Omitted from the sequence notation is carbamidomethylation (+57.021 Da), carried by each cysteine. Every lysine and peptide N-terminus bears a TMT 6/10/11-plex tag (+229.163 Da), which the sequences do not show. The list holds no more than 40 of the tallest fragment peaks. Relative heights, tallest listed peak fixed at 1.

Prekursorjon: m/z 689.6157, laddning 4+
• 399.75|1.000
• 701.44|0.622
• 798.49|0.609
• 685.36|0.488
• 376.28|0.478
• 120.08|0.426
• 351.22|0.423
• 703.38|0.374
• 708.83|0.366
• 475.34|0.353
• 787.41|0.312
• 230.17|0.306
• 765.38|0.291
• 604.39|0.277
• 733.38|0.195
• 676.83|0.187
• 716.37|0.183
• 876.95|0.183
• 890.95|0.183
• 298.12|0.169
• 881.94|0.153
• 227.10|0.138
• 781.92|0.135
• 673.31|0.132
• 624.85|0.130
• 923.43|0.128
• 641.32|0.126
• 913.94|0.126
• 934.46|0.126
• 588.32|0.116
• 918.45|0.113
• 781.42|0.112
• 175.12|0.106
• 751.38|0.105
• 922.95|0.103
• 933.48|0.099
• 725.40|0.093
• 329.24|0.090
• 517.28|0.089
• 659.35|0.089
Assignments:
m/z 376.28: y1
m/z 475.34: y2
m/z 604.39: y3
m/z 701.44: y4
m/z 351.22: y4^2
m/z 798.49: y5
m/z 399.75: y5^2
m/z 781.42: y12^2
m/z 517.28: b3
m/z 588.32: b4
m/z 659.35: b5
m/z 716.37: b6
m/z 787.41: b7
m/z 934.46: b8
m/z 685.36: prec-NH3^4
m/z 227.10: internal PE
m/z 120.08: F immonium
m/z 230.17: whole tag
m/z 781.92: y12^2 iso1
Interpretation: GTEAAGAM(ox)FLEAIPMSIPPEVK with a sodium ion in place of a proton (+21.982 Da) (unlocalised) (prob. 90%)
Observed mass: 2754.434 Da

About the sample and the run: Sample: Homo sapiens. Enzyme: trypsin. Run on Orbitrap Exploris 480, fragmented with HCD.